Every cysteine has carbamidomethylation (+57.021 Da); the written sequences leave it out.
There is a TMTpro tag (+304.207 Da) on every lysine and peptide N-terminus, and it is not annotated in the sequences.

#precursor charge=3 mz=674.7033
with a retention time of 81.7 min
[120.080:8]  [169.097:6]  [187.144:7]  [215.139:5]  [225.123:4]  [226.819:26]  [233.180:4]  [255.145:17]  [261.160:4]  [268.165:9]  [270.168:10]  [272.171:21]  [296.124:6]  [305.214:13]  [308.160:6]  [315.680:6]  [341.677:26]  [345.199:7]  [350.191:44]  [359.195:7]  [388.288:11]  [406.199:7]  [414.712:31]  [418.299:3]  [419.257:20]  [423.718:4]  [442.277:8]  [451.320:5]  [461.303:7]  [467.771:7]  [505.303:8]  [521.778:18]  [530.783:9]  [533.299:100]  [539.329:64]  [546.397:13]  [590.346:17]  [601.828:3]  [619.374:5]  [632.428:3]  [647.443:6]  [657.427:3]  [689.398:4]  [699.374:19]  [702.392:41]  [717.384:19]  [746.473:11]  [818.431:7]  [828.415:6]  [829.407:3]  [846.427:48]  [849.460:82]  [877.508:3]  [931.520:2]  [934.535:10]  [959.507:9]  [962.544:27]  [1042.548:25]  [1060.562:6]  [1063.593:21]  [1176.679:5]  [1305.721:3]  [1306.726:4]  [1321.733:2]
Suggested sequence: NNPSELTIFYPAVPR
Probability correct: 99%
Alternatives: n/a
Calculated mass: 2021.0907 Da | Mass error: -1.3 ppm | Bond coverage: 11 of 14 | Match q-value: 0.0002 | Measured neutral mass: 2021.088 Da
Peak labels: 272.171 y2, 442.277 y4, 539.329 y5, 270.168 y5^2, 702.392 y6, 849.460 y7, 962.544 y8, 1063.593 y9, 1176.679 y10, 1305.721 y11, 419.257 b1, 533.299 b2, 717.384 b4, 846.427 b5, 959.507 b6, 1060.562 b7, 255.145 y2-NH3, 699.374 b4-H2O, 828.415 b5-H2O, 829.407 b5-NH3, 1042.548 b7-H2O, 505.303 a2, 818.431 a5, 931.520 a6, 169.097 PA internal, 187.144 LT-CO internal, 215.139 LT internal, 261.160 IF internal, 268.165 PAV internal, 120.080 imm. F, 305.214 intact tag, 1306.726 y11+i

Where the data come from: Proteins were digested with trypsin. Spectrometer: Orbitrap Fusion Lumos.